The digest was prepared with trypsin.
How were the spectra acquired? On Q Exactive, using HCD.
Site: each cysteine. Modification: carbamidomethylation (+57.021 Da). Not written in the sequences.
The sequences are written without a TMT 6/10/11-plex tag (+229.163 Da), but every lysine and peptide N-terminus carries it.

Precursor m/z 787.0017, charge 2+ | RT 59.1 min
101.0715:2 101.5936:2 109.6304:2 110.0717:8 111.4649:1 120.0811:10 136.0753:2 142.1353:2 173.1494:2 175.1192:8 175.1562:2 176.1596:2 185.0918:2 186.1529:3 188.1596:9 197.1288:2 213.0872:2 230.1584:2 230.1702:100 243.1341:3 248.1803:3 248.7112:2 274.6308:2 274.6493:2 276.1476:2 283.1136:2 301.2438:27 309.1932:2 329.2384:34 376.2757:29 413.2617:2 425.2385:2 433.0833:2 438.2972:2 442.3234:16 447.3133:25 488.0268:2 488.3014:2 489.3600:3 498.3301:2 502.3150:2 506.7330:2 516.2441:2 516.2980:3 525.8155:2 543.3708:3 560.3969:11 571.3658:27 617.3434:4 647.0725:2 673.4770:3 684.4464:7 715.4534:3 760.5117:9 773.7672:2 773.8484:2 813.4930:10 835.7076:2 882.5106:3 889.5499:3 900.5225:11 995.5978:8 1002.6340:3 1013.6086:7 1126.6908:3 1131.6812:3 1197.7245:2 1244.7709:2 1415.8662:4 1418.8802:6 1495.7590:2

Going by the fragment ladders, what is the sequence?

The precursor is at m/z 787.0017, its charge is 2+, and its neutral mass is 1571.989 Da.

y ions in order from the C-terminus, measured from water plus a proton (19.018):
y1 376.2757: +357.2579 = K(+229.16)
y2 447.3133: +71.0376 = A
y3 560.3969: +113.0836 = L/I
y4 673.4770: +113.0801 = L/I
y5 760.5117: +87.0347 = S
y6 889.5499: +129.0382 = E
y7 1002.6340: +113.0841 = L/I
y8 1131.6812: +129.0472 = E
y9 1244.7709: +113.0897 = L/I
Subtract the last y ion from the whole peptide (MH+): 328.23 = V with the terminal +229.16

b series, read from the N-terminus, starting from a proton (1.007):
b1 329.2384: +328.2311 = V with the terminal +229.16
b2 442.3234: +113.0850 = L/I
b3 571.3658: +129.0424 = E
b4 684.4464: +113.0806 = L/I
b5 813.4930: +129.0466 = E
b6 900.5225: +87.0295 = S
b7 1013.6086: +113.0861 = L/I
b8 1126.6908: +113.0822 = L/I
b9 1197.7245: +71.0337 = A
From the last b ion to the whole peptide (MH+ - H2O): 357.26 = K(+229.16)

The match is the peptide VLELESLLAK. Its calculated mass is 1571.990 Da. The ladders do not distinguish L from I.

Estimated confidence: firm, 99%
Peak identities: 230.1702 [cleaved tag]; 243.1341 [int(LE)]; 301.2438 [a1]; 329.2384 [b1]; 376.2757 [y1]; 442.3234 [b2]; 447.3133 [y2]; 543.3708 [a3]; 560.3969 [y3]; 571.3658 [b3]; 673.4770 [y4]; 684.4464 [b4]; 760.5117 [y5]; 813.4930 [b5]; 882.5106 [b6-H2O]; 889.5499 [y6]; 900.5225 [b6]; 995.5978 [b7-H2O]; 1002.6340 [y7]; 1013.6086 [b7]; 1126.6908 [b8]; 1131.6812 [y8]; 1197.7245 [b9]; 1244.7709 [y9]